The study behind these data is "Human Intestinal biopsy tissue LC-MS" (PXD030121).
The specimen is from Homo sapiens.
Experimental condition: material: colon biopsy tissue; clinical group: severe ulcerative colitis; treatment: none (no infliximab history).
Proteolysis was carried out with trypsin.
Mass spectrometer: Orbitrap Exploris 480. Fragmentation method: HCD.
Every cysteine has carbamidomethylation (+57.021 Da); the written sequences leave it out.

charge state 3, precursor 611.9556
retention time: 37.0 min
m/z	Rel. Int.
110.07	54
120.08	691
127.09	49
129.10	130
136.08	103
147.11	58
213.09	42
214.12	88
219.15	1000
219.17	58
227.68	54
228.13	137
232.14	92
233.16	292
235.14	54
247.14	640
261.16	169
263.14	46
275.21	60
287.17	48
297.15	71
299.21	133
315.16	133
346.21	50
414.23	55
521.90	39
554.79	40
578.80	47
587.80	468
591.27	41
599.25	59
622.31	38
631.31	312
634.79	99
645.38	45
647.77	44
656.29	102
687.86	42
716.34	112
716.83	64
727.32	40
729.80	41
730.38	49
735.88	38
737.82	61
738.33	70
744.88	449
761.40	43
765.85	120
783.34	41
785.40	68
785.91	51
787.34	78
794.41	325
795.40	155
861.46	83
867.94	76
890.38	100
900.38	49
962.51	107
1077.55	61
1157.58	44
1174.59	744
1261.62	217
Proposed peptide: FIVYSYK(carb)YQHDDGR
ID confidence: toss-up, 40%
Precursor neutral mass: 1832.845 Da
Assignments:
* 110.07 = imm H
* 120.08 = imm F
* 136.08 = imm Y
* 232.14 = y2
* 233.16 = a2
* 261.16 = b2
* 599.25 = y5
* 647.77 = y10-NH3++
* 656.29 = y10++
* 727.32 = y6
* 737.82 = y11++
* 738.33 = y11++ iso1
* 787.34 = y12++
* 890.38 = y7